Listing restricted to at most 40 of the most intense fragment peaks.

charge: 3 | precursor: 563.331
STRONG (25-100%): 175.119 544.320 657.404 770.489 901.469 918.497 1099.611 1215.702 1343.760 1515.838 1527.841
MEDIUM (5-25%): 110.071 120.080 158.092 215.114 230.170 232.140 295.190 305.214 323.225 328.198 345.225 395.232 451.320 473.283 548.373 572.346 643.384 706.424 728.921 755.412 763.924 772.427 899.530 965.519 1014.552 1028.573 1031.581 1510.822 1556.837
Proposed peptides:
#1 [TMTpro]-QRAEELLAQLGR [99%]
PTMs: a TMTpro tag on the N-terminus; Chemical formula: C66[13C]7H127N21[15N]2O22; Monoisotopic mass: 1686.9702 Da; From protein: Myosin-14 (Myh14, Q6URW6); Protein positions: 1097-1108; Stretches of unproven order: Q1-R2
Annotation: y1-NH3 (158.092), y1 (175.119), y2-NH3 (215.114), y2 (232.140), b2++ (295.190), cleaved tag (305.214), y3-NH3 (328.198), y3 (345.225), b4++ (395.232), y4 (473.283), y5 (544.320), b2-NH3 (572.346), b3-NH3 (643.384), y6 (657.404), b10++ (728.921), y7 (770.489), b4-NH3 (772.427), y8 (899.530), b5-NH3 (901.469), b5 (918.497), b6-NH3 (1014.552), y9 (1028.573), b6 (1031.581), y10 (1099.611), b8 (1215.702), b9 (1343.760)

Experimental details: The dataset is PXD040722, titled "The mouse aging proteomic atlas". Sampled organism(s): Mus musculus. Sample conditions: strain: C57BL/6J; genotype: wild type; mixed in run: ages 6, 15, 24 and 30 months. Peptides were produced with trypsin as the protease. The mass spectrometer was Orbitrap Fusion Lumos.